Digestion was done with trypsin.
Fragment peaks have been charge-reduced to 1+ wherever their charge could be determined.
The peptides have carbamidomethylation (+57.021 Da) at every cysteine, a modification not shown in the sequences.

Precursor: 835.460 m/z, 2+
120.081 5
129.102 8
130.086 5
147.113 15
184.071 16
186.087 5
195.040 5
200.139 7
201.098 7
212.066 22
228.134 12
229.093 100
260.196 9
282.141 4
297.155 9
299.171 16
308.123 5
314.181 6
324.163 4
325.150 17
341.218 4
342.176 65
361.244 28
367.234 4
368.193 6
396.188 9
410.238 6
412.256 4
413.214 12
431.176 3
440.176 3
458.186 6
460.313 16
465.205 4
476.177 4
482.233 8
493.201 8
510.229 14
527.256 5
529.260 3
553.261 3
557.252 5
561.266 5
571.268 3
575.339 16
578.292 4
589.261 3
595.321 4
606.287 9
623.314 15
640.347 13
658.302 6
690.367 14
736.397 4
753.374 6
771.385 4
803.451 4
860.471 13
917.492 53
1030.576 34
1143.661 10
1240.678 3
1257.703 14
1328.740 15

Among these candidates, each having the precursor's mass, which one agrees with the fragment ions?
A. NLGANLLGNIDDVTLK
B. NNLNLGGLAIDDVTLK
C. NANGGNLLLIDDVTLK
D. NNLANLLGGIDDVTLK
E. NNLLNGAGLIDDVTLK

D fits best.

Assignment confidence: 99%
Peaks accounted for: y1-H2O at 129.10; y1-NH3 at 130.09; y1 at 147.11; AN internal at 186.09; NL-CO internal at 200.14; a2 at 201.10; b2-NH3 at 212.07; NL internal at 228.13; b2 at 229.09; y2 at 260.20; NLA internal at 299.17; a3 at 314.18; b3-H2O at 324.16; b3-NH3 at 325.15; NLL internal at 341.22; b3 at 342.18; y3 at 361.24; b4-NH3 at 396.19; LANL internal at 412.26; b4 at 413.21; DDVT internal at 431.18; y4 at 460.31; b5-NH3 at 510.23; b5 at 527.26; y5 at 575.34; b6-NH3 at 623.31; b6 at 640.35; y6 at 690.37; b7-NH3 at 736.40; y7 at 803.45; y8 at 860.47; y9 at 917.49; y10 at 1030.58; y11 at 1143.66; y12-NH3 at 1240.68; y12 at 1257.70; y13 at 1328.74